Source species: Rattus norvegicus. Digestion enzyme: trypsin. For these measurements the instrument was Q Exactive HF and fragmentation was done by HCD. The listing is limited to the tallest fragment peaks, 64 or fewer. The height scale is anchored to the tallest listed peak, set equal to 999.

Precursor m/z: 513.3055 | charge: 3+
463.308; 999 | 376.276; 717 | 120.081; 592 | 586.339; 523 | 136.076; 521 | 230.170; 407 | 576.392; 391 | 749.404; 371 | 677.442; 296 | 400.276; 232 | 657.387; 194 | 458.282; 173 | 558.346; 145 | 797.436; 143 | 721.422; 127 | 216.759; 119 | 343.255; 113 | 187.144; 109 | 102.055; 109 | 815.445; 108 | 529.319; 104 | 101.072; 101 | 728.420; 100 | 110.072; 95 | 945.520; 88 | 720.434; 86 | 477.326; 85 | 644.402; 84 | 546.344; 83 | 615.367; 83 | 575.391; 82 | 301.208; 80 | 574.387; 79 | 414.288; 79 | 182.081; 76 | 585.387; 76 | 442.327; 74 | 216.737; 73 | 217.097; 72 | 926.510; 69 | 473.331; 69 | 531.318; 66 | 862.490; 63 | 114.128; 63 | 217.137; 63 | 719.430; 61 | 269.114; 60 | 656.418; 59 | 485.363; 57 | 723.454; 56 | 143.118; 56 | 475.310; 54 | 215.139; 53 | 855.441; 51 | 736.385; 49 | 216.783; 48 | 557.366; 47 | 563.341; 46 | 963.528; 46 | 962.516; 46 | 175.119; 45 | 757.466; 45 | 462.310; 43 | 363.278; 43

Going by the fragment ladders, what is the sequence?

The precursor has m/z 513.3055 and charge 3+, which gives a neutral mass of 1536.895 Da.

We read the y series from the C-terminus, starting from water plus a proton (19.018):
y1 376.276: +357.258 = K(+229.16)
y2 463.308: +87.032 = S
y3 576.392: +113.084 = L/I
y4 723.454: +147.062 = F
Going from the last y ion to the whole peptide (MH+): 814.45 = a stretch of undetermined residues

With a proton (1.007) as the starting point, the b ladder from the N-terminus reads:
b1 343.255: +342.248 = L/I with the terminal +229.16
b2 458.282: +115.027 = D
b3 529.319: +71.037 = A
b5 728.420: +199.101 = a gap that may be A + Q (this step gives no order)
b6 815.445: +87.025 = S
b7 962.516: +147.071 = F
Final b -> MH+ less water: 557.38 = a stretch of undetermined residues

From these steps alone: [TMT6plex]-LDA(199.101 Da)SFLSK[TMT6plex]. L = Leu or Ile.

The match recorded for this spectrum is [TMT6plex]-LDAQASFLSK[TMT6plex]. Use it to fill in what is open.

199.101: QA, 199.096 by calculation
The peptide's calculated mass is 1536.892 Da.

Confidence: 0.99
Fragment annotation:
376.276: y1 +K[TMT6plex]
463.308: y2 +S
576.392: y3 +L
723.454: y4 +F
343.255: b1 +[TMT6plex]-L
458.282: b2 +D
529.319: b3 +A
728.420: b5 +QA
815.445: b6 +S
962.516: b7 +F
797.436: b6-H2O
101.072: imm. Q
120.081: imm. F
230.170: whole tag
963.528: b7 13C